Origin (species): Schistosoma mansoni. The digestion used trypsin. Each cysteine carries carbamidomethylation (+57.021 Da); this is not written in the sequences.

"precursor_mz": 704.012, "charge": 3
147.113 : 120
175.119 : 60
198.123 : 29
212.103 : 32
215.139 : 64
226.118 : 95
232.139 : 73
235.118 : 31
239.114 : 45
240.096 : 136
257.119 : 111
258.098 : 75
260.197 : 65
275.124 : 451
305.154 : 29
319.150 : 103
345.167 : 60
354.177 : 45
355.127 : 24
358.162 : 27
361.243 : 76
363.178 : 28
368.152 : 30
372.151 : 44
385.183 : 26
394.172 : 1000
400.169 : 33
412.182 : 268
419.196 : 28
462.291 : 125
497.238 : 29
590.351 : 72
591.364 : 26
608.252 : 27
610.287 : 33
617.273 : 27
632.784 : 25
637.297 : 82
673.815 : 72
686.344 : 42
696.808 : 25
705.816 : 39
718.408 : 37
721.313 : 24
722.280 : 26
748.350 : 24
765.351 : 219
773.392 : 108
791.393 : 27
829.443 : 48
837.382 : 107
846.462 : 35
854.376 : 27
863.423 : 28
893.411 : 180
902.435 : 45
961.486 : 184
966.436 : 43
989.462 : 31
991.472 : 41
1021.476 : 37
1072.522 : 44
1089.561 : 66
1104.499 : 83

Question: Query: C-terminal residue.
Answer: The residue is lysine (K).

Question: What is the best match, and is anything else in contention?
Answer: HHHPQQQQQDQQQTTIK (confidence 0.99)

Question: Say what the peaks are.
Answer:
147.11 → y1
198.12 → PQ-CO internal
215.14 → TI internal
226.12 → PQ internal
235.12 → HP internal
260.20 → y2
275.12 → b2
319.15 → b5^2
354.18 → PQQ internal
361.24 → y3
363.18 → HPQ internal
372.15 → QQD internal
385.18 → QQQ internal
394.17 → b3-H2O
412.18 → b3
462.29 → y4
590.35 → y5
632.78 → b10^2
637.30 → b5
696.81 → b11^2
718.41 → y6
765.35 → b6
829.44 → y7-NH3
846.46 → y7
893.41 → b7
961.49 → y8
1021.48 → b8
1072.52 → y9-NH3
1089.56 → y9

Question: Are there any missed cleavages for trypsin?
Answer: No site was missed.